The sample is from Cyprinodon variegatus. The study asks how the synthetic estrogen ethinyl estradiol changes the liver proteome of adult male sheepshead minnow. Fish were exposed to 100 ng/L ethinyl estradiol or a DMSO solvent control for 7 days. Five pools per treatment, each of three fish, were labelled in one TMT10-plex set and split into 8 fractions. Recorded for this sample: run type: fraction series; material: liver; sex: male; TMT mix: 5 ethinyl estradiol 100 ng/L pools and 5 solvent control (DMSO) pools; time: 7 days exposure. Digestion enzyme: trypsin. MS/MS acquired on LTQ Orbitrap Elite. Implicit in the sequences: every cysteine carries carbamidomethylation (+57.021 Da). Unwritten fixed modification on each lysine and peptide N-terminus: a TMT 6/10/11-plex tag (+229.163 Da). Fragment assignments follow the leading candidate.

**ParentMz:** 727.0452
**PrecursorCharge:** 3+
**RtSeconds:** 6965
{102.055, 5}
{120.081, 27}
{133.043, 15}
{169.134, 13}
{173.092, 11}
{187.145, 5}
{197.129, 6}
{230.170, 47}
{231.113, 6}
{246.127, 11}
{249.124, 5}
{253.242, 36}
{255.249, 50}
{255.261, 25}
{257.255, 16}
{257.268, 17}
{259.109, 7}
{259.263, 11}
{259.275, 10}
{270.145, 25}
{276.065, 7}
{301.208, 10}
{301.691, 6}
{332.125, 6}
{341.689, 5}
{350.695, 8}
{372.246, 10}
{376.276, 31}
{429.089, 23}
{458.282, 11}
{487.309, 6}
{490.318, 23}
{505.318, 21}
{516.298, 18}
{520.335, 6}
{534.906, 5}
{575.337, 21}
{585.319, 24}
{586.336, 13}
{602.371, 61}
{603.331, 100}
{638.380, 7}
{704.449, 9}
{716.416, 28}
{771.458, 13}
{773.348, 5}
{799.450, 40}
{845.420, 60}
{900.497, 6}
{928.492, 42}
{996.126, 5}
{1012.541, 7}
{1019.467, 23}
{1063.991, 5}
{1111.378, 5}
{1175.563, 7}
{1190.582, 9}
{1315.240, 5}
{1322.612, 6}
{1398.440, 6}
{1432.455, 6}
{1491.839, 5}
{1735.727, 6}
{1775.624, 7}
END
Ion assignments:
  376.276 y1 +K
  505.318 y2 +E
  602.371 y3 +P
  301.691 y3^2
  716.416 y4 +N
  301.208 b1 +A
  372.246 b2 +A
  516.298 b4 +SG
  603.331 b5 +S
  799.450 b7 +PV
  928.492 b8 +E
  1190.582 b10 +FD
  487.309 y2-H2O
  585.319 b5-H2O
  575.337 a5
  771.458 a7
  900.497 a8
  169.134 int PV-CO
  197.129 int PV
  276.065 int DC
  102.055 immonium E
  120.081 immonium F
  133.043 immonium C(cam)
  230.170 tag ion
Hits:
- AASGSPVEFDCINPEK (confident)
Mods: only the fixed ones | Precursor mass error: +4.8 ppm